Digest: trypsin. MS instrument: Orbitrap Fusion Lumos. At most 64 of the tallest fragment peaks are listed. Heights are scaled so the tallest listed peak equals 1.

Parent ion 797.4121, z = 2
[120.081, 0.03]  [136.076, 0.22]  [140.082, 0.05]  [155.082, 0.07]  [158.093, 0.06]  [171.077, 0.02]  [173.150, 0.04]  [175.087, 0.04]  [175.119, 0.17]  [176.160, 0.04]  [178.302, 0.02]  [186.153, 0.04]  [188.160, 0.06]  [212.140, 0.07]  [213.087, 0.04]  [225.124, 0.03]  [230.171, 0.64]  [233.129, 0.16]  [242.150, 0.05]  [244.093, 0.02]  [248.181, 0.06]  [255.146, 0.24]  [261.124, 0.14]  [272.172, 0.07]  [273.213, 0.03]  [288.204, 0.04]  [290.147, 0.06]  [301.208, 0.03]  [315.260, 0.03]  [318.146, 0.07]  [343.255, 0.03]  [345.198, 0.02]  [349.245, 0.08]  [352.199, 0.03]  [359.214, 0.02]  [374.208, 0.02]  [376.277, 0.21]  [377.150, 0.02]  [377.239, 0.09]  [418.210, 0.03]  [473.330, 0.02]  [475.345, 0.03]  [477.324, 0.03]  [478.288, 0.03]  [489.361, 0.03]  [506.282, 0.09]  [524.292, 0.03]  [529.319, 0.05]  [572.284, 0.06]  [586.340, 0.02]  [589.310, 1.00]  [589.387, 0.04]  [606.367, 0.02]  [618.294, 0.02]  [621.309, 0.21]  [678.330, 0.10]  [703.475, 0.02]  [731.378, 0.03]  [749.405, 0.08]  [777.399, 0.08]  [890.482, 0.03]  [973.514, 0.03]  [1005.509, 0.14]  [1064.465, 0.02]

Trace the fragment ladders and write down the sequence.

Precursor m/z 797.4121, charge 2+, neutral mass 1592.810 Da.

y ladder as read from the C-terminus, with water plus a proton (19.018) as the base:
y1 175.119: +156.101 = R
y2 272.172: +97.053 = P
y? 589.310: +317.138 = a mass that would fit M + W
y? 973.514: +384.204 = a gap that this step does not resolve
From the last y ion to the intact peptide (MH+): 620.30 = a gap that this step does not resolve

b ladder from the N-terminus, baseline proton = 1.007:
b1 377.239: +376.232 = F with the terminal +229.16
b2 506.282: +129.043 = E
b3 621.309: +115.027 = D
b4 678.330: +57.021 = G
b5 777.399: +99.069 = V
b6 890.482: +113.083 = L/I
b7 1005.509: +115.027 = D

So far the sequence reads [TMT6plex]-FEDGVLD(317.138 Da)PR, with masses in place of the unread parts. L = Leu or Ile.

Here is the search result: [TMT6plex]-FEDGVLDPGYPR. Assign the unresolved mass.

317.138: PGY, 317.138 by calculation
The whole peptide comes to 1592.804 Da, against 1592.810 measured.

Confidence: firm, 99%
Identified fragments:
m/z 589.31: y5+
m/z 230.17: tag ion
m/z 255.15: y2-NH3+
m/z 136.08: Y immonium
m/z 621.31: b3+
m/z 175.12: y1+
m/z 233.13: internal-YP-CO
m/z 261.12: internal-YP
m/z 1005.51: b7+
m/z 678.33: b4+
m/z 506.28: b2+
m/z 377.24: b1+
m/z 777.40: b5+
m/z 749.41: a5+
m/z 349.25: a1+
m/z 155.08: internal-PG
m/z 318.15: internal-PGY
m/z 272.17: y2+
m/z 572.28: y5-NH3+
m/z 158.09: y1-NH3+
m/z 213.09: internal-DP
m/z 890.48: b6+
m/z 120.08: F immonium
m/z 478.29: a2+
m/z 418.21: y3-NH3+
m/z 973.51: y9+